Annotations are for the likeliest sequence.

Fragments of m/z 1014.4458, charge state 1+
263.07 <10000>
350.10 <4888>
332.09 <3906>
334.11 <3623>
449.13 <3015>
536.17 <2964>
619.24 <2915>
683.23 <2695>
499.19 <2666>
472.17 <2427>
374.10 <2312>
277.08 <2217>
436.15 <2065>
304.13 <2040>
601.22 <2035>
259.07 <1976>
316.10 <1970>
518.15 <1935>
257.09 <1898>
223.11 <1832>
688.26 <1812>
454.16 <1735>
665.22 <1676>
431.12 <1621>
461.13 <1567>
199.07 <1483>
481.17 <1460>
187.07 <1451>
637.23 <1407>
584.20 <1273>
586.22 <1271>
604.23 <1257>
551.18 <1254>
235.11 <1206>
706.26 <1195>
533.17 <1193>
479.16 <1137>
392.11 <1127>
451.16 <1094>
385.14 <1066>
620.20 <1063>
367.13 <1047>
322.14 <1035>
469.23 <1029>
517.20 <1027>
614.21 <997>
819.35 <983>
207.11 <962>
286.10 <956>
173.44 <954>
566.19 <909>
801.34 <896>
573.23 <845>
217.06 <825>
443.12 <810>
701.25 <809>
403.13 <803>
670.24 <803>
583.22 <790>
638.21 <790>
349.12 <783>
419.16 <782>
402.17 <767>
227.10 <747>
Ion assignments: b3 = 334.11, b4 = 449.13, b5 = 536.17, b6-64 = 619.24, b6 = 683.23, b5-64 = 472.17, b5-18 = 518.15, b6-18 = 665.22, b4-18 = 431.12, b2 = 187.07, b7-64 = 706.26, b4-64 = 385.14, b8-64 = 819.35
Sequences that fit:
  GEM[Oxidation]DSFSLI	0.99
Precursor error: +0.9 ppm
Cleavages seen: 5 of 8
From protein: Activating signal cointegrator 1 complex subunit 3 (ASCC3, Q8N3C0)
Position in protein: 1068-1076
Neutral mass: 1013.439 Da
Order not shown by the fragments: G1-E2, S7-I9

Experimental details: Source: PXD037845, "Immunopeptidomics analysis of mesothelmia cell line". Species: Homo sapiens. Proteolytic digestion was not part of the sample preparation. Acquired on Orbitrap Fusion.